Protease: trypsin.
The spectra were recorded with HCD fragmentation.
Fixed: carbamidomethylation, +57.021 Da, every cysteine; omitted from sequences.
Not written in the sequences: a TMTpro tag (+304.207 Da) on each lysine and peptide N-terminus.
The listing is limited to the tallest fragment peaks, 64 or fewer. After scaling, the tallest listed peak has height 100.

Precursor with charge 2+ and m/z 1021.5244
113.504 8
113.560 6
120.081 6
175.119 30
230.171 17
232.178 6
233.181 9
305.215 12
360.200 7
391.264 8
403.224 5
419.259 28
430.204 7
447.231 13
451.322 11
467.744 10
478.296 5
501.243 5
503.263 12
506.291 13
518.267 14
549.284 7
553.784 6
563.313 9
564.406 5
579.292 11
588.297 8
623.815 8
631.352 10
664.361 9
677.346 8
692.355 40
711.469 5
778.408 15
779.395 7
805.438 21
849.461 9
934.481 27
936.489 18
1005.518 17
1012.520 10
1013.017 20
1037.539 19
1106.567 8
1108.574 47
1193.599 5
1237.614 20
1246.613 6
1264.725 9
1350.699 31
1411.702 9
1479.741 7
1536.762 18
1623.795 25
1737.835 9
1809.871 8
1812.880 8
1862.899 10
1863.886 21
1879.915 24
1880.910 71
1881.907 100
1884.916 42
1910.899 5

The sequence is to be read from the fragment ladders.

Taking the precursor at m/z 1021.5244 with its charge of 2+, we get a neutral mass of 2041.034 Da.

y ladder (C-terminus first), start = water + proton (19.018):
y1 175.119: +156.101 = R
y3 360.200: +185.081 = tentatively A + N, or G + Q, order unknown
y4 447.231: +87.031 = S
y5 518.267: +71.036 = A
y6 631.352: +113.085 = L/I
y8 849.461: +218.109 = tentatively A + F, order unknown
y9 936.489: +87.028 = S
y10 1037.539: +101.050 = T
y11 1108.574: +71.035 = A
y12 1237.614: +129.040 = E
y13 1350.699: +113.085 = L/I
y14 1479.741: +129.042 = E
y15 1536.762: +57.021 = G
y16 1623.795: +87.033 = S
Last y ion to MH+: 418.25 = N with the terminal +304.21

b ions read from the N-terminal end; the starting point is a proton (1.007):
b1 419.259: +418.252 = N with the terminal +304.21
b2 506.291: +87.032 = S
b3 563.313: +57.022 = G
b4 692.355: +129.042 = E
b5 805.438: +113.083 = L/I
b6 934.481: +129.043 = E
b7 1005.518: +71.037 = A
b8 1106.567: +101.049 = T
b9 1193.599: +87.032 = S
b11 1411.702: +218.103 = tentatively A + F, order unknown

From these steps alone: NSGELEATS<218.103>LAS<185.081>R. Any L could be I.

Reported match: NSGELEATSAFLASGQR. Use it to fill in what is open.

The gap of 218.103 is AF, calculated 218.106.
The gap of 185.081 is GQ, calculated 185.080.
The peptide's calculated mass is 2041.040 Da.

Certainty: very high, 99%
Peaks accounted for: y1 175.119, y3 360.200, y4 447.231, y5 518.267, y6 631.352, y8 849.461, y9 936.489, y10 1037.539, y11 1108.574, y12 1237.614, y13 1350.699, y14 1479.741, y15 1536.762, y16 1623.795, b1 419.259, b2 506.291, b3 563.313, b4 692.355, b5 805.438, b6 934.481, b7 1005.518, b8 1106.567, b9 1193.599, b11 1411.702, y4-NH3 430.204, y5-NH3 501.243, b10-H2O 1246.613, a1 391.264, a2 478.296, a4 664.361, precursor-H2O^2 1012.520, precursor-NH3^2 1013.017, imm. F 120.081, cleaved tag 305.215